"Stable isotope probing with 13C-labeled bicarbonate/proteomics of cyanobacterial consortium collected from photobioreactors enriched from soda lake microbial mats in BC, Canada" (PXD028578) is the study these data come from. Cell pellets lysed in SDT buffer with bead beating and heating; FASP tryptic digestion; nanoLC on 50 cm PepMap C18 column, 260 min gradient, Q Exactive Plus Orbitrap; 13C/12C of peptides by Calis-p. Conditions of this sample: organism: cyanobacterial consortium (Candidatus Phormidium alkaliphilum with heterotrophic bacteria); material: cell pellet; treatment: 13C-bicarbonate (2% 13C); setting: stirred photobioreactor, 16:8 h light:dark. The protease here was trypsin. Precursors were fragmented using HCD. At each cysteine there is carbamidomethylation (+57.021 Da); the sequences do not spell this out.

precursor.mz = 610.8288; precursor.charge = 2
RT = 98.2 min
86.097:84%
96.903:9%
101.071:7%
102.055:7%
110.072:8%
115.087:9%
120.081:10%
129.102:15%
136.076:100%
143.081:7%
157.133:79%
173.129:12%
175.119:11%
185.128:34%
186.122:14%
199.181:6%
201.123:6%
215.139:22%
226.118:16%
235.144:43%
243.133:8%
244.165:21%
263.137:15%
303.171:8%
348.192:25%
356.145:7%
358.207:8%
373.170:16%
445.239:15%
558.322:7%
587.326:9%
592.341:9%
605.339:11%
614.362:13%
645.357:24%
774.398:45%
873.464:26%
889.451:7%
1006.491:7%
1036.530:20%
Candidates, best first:
* AIYVESLSNPK (very strong)
Chemical formula: C55H89N13O18; Theoretical neutral mass: 1219.6449 Da; Mass error: -1.5 ppm; Bonds covered: 8 of 10; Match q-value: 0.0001; Order not fixed by the main ion series: A1-I2, P10-K11
Identified fragments: 136.076 [Imm-Y], 86.097 [Imm-L/I], 157.133 [a2], 774.398 [y7], 235.144 [YV-CO internal], 185.128 [b2], 873.464 [y8], 348.192 [b3], 645.357 [y6], 244.165 [y2], 1036.530 [y9], 129.102 [y1-H2O], 263.137 [YV internal], 445.239 [y4], 173.129 [SL-CO internal], 358.207 [y3], 102.055 [Imm-E], 558.322 [y5], 201.123 [SL internal]